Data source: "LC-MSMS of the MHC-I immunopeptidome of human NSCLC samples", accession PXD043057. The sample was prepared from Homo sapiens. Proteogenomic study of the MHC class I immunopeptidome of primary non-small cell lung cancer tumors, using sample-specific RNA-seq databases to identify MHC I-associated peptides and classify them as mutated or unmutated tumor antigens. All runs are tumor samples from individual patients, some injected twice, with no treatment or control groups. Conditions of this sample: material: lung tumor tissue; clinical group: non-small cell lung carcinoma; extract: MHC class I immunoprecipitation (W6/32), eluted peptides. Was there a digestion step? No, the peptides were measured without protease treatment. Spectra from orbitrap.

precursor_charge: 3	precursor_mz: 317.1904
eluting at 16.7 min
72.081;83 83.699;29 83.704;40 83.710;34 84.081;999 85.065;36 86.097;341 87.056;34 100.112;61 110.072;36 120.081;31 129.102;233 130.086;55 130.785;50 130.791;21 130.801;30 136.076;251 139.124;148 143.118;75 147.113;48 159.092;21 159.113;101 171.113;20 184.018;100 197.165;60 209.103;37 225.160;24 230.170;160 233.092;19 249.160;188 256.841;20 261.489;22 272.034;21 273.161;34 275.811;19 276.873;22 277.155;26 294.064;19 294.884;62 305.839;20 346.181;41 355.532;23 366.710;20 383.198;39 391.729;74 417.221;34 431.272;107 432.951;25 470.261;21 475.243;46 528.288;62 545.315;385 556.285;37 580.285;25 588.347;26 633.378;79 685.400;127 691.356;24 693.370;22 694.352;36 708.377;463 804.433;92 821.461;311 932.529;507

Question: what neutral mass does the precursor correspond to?
Subtract 1.00728 from the m/z and multiply the result by 3: 948.549 Da.

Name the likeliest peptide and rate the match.
* KLYNGRAK 99%

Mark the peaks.
147.113 (y1+ +K); 431.272 (y4+ +GRA); 545.315 (y5+ +N); 273.161 (y5++); 708.377 (y6+ +Y); 821.461 (y7+ +L); 366.710 (b6++); 129.102 (y1-H2O+); 130.086 (y1-NH3+); 528.288 (y5-NH3+); 691.356 (y6-NH3+); 346.181 (y6-NH3++); 804.433 (y7-NH3+); 225.160 (b2-NH3+); 84.081 (immonium K-NH3); 86.097 (immonium L/I); 87.056 (immonium N); 136.076 (immonium Y)

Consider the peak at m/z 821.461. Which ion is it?
The ion at m/z 821.461 is y7+, corresponding to the last 7 residues (LYNGRAK), charge 1+.